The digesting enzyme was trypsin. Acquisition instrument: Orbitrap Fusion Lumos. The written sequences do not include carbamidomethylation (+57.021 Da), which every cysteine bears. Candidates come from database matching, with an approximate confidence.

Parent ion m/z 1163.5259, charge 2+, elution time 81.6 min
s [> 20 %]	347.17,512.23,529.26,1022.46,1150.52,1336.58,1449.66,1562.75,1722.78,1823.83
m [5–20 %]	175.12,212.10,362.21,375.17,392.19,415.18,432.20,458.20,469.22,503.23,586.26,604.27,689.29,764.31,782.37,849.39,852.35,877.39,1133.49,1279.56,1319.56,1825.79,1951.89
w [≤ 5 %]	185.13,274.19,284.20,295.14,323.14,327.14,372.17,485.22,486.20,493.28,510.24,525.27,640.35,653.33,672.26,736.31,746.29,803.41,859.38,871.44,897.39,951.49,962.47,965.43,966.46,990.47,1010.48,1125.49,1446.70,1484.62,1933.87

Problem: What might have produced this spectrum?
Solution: {"PGGYQTCLLGEQGLYCPPCR": 0.99}

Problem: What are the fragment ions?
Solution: 175.12: y1 | 212.10: b3 | 284.20: internal LLG | 347.17: a4 | 375.17: b4 | 415.18: y3-NH3 | 432.20: y3 | 485.22: b5-H2O | 486.20: b5-NH3 | 503.23: b5 | 512.23: y4-NH3 | 529.26: y4 | 586.26: b6-H2O | 604.27: b6 | 672.26: y5-NH3 | 689.29: y5 | 736.31: a7 | 746.29: b7-H2O | 764.31: b7 | 849.39: a8 | 852.35: y6 | 859.38: b8-H2O | 877.39: b8 | 962.47: a9 | 965.43: y7 | 990.47: b9 | 1022.46: y8 | 1133.49: y9-NH3 | 1150.52: y9 | 1279.56: y10 | 1319.56: y11-NH3 | 1336.58: y11 | 1449.66: y12 | 1562.75: y13 | 1722.78: y14 | 1823.83: y15 | 1933.87: y16-H2O | 1951.89: y16

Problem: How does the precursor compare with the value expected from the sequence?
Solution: With a calculated m/z of 1163.5243, the error comes to +1.4 ppm.

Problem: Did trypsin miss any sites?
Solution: It has none.

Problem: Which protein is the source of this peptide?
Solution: Uncharacterized protein (g.7418, A0A1B6GGH0, Cuerna arida), residues 67 to 86.

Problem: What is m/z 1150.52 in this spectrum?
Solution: The annotation at m/z 1150.52 is y9, which stands for the last 9 residues (QGLYCPPCR), charge 1+.